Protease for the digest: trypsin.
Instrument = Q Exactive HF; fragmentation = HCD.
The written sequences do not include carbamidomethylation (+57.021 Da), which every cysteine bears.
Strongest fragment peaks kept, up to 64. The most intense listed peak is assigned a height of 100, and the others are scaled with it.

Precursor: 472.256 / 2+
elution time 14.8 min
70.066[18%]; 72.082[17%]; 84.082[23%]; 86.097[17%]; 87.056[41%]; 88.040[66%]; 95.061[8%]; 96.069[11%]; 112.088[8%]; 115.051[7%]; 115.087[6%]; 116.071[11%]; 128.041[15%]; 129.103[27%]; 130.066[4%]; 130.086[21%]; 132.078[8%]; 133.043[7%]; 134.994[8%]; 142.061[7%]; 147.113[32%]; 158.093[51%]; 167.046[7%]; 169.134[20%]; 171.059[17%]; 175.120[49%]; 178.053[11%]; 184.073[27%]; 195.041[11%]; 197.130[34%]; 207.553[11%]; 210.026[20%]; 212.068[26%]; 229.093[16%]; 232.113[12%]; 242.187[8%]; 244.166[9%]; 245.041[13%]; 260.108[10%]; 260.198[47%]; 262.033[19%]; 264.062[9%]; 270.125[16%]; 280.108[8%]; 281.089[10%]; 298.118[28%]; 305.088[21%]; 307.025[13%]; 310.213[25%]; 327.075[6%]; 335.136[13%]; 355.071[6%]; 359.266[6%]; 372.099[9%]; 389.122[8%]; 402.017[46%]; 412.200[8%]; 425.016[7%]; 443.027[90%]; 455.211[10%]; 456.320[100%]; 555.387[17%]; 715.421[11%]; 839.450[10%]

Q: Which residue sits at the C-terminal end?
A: It is lysine (K).

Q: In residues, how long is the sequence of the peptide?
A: 8 residues long.

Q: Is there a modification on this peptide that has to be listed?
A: No reportable modification.

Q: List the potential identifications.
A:
- NNCVPVLK (0.99)

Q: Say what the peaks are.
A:
ion	m/z
y4	456.320
y2	260.198
a1	87.056
y1	147.113
y1-H2O	129.103
b2-NH3	212.068
internal-PVL	310.213
imm(K-NH3)	84.082
y1-NH3	130.086
imm(P)	70.066
imm(L/I)	86.097
imm(V)	72.082
y5	555.387
b2	229.093
y6	715.421
b3-NH3	372.099
b3	389.122
y2-H2O	242.187
imm(C(cam))	133.043
y3	359.266

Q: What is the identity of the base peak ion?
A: Assignment for m/z 456.320: y4, i.e. the last 4 residues (PVLK), charge 1+.

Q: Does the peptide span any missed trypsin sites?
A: Zero missed sites.

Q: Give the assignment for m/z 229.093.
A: The ion at m/z 229.093 is b2, corresponding to the first 2 residues (NN), charge 1+.